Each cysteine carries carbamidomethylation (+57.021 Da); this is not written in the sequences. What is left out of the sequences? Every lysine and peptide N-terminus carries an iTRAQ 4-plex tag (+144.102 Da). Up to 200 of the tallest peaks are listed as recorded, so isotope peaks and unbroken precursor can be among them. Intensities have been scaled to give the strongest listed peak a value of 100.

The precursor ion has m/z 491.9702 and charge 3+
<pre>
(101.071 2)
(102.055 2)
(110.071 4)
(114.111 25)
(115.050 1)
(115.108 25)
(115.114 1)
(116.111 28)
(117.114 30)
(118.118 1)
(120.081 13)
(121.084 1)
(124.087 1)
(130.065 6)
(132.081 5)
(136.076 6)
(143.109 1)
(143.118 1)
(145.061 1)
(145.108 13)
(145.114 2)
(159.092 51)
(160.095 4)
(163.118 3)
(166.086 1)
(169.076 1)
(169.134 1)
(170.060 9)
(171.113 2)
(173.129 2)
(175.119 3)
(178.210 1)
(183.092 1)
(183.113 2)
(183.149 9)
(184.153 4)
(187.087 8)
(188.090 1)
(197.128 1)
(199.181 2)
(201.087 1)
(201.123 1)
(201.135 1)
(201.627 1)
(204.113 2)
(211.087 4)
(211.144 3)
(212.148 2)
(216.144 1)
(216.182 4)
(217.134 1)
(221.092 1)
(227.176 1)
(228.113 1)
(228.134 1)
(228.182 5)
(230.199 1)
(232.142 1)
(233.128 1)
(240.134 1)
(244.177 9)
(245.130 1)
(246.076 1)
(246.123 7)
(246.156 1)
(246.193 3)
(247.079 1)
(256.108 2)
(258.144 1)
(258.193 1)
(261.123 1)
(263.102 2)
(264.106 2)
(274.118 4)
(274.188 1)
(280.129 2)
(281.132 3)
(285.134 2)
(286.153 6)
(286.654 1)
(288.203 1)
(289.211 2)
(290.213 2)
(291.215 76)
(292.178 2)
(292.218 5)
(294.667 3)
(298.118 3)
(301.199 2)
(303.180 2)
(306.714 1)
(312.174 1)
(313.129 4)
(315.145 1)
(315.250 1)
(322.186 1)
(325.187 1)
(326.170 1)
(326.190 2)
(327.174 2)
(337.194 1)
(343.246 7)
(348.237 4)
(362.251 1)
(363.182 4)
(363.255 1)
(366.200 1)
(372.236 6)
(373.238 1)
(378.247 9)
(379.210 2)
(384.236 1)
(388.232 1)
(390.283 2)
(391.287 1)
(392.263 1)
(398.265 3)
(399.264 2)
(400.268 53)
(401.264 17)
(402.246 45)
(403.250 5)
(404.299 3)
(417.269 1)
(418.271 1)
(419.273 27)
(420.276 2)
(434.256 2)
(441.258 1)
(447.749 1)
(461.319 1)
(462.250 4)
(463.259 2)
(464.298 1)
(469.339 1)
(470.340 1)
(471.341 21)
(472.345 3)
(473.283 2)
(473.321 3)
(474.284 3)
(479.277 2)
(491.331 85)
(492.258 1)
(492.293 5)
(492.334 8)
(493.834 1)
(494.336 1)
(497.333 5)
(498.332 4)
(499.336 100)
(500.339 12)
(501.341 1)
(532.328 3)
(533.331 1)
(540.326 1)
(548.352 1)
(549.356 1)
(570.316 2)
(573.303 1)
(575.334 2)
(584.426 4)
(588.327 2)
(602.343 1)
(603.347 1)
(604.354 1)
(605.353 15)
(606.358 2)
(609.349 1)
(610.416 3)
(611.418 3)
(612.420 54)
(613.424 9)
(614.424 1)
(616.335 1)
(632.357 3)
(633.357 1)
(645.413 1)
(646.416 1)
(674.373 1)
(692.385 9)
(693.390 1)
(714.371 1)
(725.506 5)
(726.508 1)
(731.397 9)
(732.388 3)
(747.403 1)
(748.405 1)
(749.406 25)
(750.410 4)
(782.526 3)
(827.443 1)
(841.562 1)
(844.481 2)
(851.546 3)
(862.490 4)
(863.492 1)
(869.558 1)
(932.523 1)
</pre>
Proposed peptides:
* VVGVLLGSWQK (confidence 99%)
Modifications: only the fixed ones
Formula: C64[13C]6H116N16[15N]2O16
Error: -4.8 ppm
Matched intensity: 66%
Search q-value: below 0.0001
Taxon: Mus musculus
Residues the ladder does not order: none
What each peak is:
y1 291.215
y2 419.273
y3 605.353
y3 2+ 303.180
y4 692.385
y5 749.406
y6 862.490
b1 244.177
b2 343.246
b3 400.268
b4 499.336
b5 612.420
b6 725.506
b7 782.526
b8 869.558
y1-NH3 274.188
y2-H2O 401.264
y2-NH3 402.246
y2-NH3 2+ 201.627
y3-NH3 588.327
y3-NH3 2+ 294.667
y4-H2O 674.373
y5-H2O 731.397
y5-H2O 2+ 366.200
y6-H2O 844.481
b8-H2O 851.546
a1 216.182
a2 315.250
a4 471.341
a5 584.426
a8 841.562
internal-LG-CO 143.118
internal-GS 145.061
internal-LG 171.113
internal-LL-CO 199.181
internal-LL 227.176
internal-LGS-H2O 240.134
internal-SW-CO 246.123
internal-SW-H2O 256.108
internal-LGS 258.144
internal-SW 274.118
internal-WQ 315.145
immonium Q 101.071
immonium W 159.092
cleaved tag 145.108
reporter ion 114.111
reporter ion 115.108
reporter ion 115.114
reporter ion 116.111
reporter ion 117.114
reporter ion 13C 118.118
immonium W 13C 160.095
y1 13C 292.218
y2-NH3 13C 403.250
y2 13C 420.276
a4 13C 472.345
b4 13C 500.339
b4 13C2 501.341
y3 13C 606.358
b5 13C 613.424
b5 13C2 614.424
y4 13C 693.390
b6 13C 726.508
y5 13C 750.410
y6 13C 863.492

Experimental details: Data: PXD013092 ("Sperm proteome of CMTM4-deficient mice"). Biological source: Mus musculus. Conditions of this sample: material: sperm; itraq mix: Cmtm4 knockout and wild type. The sample was digested using trypsin. Acquisition instrument: Q Exactive.